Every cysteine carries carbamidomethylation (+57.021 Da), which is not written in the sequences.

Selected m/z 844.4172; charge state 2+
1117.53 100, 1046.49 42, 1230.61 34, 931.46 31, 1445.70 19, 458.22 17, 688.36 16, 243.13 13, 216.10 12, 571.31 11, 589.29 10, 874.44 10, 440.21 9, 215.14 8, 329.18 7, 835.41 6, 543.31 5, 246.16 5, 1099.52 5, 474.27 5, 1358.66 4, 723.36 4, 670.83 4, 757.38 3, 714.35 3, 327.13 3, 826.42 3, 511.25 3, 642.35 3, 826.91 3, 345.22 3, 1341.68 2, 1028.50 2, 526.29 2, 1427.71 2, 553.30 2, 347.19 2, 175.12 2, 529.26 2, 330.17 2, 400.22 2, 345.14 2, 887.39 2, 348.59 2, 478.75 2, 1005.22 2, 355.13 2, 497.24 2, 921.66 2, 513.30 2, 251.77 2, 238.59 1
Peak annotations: 1117.53 = y10 | 1046.49 = y9 | 1230.61 = y11 | 931.46 = y8 | 1445.70 = y13 | 458.22 = b4 | 688.36 = y6 | 243.13 = b2 | 216.10 = internal SQ | 571.31 = b5 | 589.29 = y5 | 874.44 = y7 | 440.21 = b4-H2O | 215.14 = a2 | 329.18 = internal SQI | 835.41 = p-H2O++ | 543.31 = a5 | 246.16 = y2 | 474.27 = y4 | 1358.66 = y12 | 723.36 = y13++ | 670.83 = y12-H2O++ | 757.38 = b7 | 714.35 = y13-H2O++ | 327.13 = internal ESQ-H2O | 642.35 = b6 | 345.22 = y3 | 553.30 = b5-H2O | 175.12 = y1 | 330.17 = b3 | 400.22 = internal SQIA | 345.14 = internal ESQ
Rank 1: IESQIADGWVDEVAR
Confidence: firm
Mods: none
Precursor error: -0.9 ppm
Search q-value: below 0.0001
Species: Ferrimicrobium acidiphilum
Order not shown by the fragments: I1-E2

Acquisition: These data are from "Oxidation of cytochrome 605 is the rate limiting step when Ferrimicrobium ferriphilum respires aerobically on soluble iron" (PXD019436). This sample is of Ferrimicrobium acidiphilum DSM 19497 origin. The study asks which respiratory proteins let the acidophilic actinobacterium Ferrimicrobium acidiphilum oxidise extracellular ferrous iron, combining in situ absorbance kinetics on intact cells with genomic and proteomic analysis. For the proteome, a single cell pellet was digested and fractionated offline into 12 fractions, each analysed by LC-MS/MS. Cleavage enzyme: trypsin. Spectra were acquired by HCD fragmentation; the instrument was Orbitrap Fusion.